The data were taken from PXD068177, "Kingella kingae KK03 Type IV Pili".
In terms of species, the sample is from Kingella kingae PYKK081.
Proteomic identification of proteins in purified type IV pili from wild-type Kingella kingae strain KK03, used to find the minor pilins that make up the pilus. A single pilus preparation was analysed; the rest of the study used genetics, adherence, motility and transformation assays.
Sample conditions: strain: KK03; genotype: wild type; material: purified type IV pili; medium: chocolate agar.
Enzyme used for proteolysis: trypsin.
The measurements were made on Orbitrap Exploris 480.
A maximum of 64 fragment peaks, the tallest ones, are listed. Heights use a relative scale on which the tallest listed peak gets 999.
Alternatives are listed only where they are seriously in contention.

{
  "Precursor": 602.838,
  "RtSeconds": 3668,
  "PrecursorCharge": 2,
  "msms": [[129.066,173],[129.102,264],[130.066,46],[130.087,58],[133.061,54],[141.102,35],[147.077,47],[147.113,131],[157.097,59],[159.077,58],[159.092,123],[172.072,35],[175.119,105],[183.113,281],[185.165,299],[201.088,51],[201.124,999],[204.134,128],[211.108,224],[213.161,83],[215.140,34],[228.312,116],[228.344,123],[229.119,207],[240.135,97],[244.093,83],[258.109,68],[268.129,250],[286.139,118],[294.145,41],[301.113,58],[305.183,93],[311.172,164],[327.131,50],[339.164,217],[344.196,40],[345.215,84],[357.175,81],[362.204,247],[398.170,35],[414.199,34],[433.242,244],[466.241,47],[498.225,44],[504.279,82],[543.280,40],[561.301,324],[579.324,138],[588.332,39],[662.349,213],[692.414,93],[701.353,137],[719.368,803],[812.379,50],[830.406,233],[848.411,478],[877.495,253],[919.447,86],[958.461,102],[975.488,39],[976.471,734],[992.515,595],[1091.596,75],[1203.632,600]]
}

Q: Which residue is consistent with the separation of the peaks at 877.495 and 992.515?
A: Delta = 115.020; match: aspartate (D) (residue mass 115.027).

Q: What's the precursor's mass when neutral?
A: Using (m/z − 1.00728) × 2, the mass is 1203.661 Da.

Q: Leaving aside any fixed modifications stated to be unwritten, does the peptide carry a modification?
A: No, none.

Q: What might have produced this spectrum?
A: IVDGQILYQR 0.99

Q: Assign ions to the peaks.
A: y1 175.12; a2 185.17; b2 213.16; y3 466.24; y4 579.32; y5 692.41; y7 877.50; y8-NH3 975.49; y8 992.52; y9 1091.60

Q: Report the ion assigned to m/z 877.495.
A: m/z: 877.495 | Ion: y7 | Description: the last 7 residues (GQILYQR), charge 1+

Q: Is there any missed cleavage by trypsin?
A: Zero missed sites.

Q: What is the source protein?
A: TraB family (NCTC10529_00785, A0AAX2J2S2), residues 276 to 285.

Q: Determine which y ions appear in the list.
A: y1, y3, y4, y5, y7, y8 and y9.